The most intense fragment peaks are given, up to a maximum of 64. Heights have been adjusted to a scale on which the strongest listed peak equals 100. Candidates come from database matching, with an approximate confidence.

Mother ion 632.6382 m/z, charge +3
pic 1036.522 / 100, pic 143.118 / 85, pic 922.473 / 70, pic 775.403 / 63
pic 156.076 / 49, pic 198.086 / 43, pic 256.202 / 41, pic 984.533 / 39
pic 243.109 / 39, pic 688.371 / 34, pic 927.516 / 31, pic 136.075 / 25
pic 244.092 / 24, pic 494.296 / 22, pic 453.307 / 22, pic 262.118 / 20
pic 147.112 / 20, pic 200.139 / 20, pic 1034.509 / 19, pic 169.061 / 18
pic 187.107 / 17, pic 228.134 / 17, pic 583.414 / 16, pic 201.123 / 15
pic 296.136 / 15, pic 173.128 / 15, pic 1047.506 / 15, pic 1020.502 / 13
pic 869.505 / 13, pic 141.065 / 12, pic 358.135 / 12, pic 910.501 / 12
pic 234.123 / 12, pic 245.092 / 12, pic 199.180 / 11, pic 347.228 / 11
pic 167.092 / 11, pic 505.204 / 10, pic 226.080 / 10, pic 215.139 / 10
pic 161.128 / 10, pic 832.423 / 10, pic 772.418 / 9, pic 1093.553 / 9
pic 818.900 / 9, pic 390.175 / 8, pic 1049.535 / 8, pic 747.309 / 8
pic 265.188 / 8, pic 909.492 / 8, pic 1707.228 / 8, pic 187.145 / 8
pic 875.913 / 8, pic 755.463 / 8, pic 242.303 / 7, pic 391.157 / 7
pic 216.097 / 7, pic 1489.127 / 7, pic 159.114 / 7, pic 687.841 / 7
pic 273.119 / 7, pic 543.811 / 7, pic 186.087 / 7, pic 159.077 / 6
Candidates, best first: {"[+57.0215]-ANFNENINFSGHFSLK": 0.60}
Ion assignments:
m/z 147.112: y1
m/z 226.080: b2-NH3
m/z 243.109: b2
m/z 347.228: y3
m/z 358.135: internal NEN
m/z 390.175: b3
m/z 391.157: internal FNE
m/z 494.296: y4
m/z 505.204: internal NFNE
m/z 687.841: y12-H2O^2
m/z 688.371: y6
m/z 747.309: b6
m/z 775.403: y7
m/z 818.900: y14-NH3^2
m/z 875.913: y15-NH3^2
m/z 922.473: y8
m/z 1036.522: y9

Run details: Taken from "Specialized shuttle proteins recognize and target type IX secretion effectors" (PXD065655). The biological source of the sample is Flavobacterium johnsoniae. Proteolysis: trypsin. The peptides were measured on Q Exactive Plus. The software merged each recognised isotope cluster into one peak at charge 1.